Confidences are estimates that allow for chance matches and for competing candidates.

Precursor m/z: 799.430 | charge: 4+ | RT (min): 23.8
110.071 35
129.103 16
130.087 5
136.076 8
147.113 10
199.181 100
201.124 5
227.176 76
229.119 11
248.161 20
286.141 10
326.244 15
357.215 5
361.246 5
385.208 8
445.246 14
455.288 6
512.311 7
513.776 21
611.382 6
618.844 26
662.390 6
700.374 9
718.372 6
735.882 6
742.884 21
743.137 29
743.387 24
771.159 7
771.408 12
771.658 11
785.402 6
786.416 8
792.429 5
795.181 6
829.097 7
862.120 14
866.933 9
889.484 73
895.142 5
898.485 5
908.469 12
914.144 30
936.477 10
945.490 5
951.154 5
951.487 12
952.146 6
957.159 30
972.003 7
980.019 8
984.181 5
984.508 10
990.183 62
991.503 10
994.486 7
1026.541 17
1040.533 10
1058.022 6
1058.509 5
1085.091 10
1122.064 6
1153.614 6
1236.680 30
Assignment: IIVEGVVNKKQDGNETAYPIHPSNVMITK
ID confidence: 99%
Modified residues: none
Monoisotopic mass: 3193.6805 Da
Share of listed intensity explained: 88%
Bond coverage: 19 of 28
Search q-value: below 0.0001
Source protein: Large ribosomal subunit protein uL24 (rpl24, Q6LXE2)
Residues the ladder does not order: N8-K9, Q11-D12, G13-E15, T16-A17, P19-I20, S23-M26
Interpreted peaks: immonium H at 110.071 | y1-H2O+ at 129.103 | y1-NH3+ at 130.087 | immonium Y at 136.076 | y1+ at 147.113 | a2+ at 199.181 | int. VE-CO at 201.124 | b2+ at 227.176 | int. VE at 229.119 | y2+ at 248.161 | int. VEG at 286.141 | b3+ at 326.244 | y3+ at 361.246 | int. VEGV at 385.208 | y8++ at 445.246 | b4+ at 455.288 | b5+ at 512.311 | y9++ at 513.776 | b6+ at 611.382 | y11++ at 618.844 | b12++ at 662.390 | y12++ at 700.374 | y27++++ at 742.884 | y27++++ iso1 at 743.137 | y27++++ iso2 at 743.387 | y28++++ at 771.159 | y28++++ iso1 at 771.408 | y28++++ iso2 at 771.658 | y14++ at 786.416 | y7+ at 792.429 | p-NH3++++ at 795.181 | y22+++ at 829.097 | y23+++ at 862.120 | y8+ at 889.484 | y24+++ at 895.142 | b17++ at 898.485 | y25+++ at 914.144 | y17++ at 936.477 | b26+++ at 945.490 | y26+++ at 957.159 | b18++ at 980.019 | y27+++ at 990.183 | y9+ at 1026.541 | y19++ at 1058.022 | b20++ at 1085.091 | y20++ at 1122.064 | b21++ at 1153.614 | y11+ at 1236.680

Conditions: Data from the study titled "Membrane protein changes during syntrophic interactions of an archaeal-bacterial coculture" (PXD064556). The study covers Nitratidesulfovibrio vulgaris str. Hildenborough and Methanococcus maripaludis S2. Recorded for this sample: treatment: monoculture; material: whole cells; medium: CCMA medium, anaerobic, 37 °C; time: stationary phase. The digestion used trypsin. Instrument and fragmentation method: Orbitrap Exploris 480, HCD.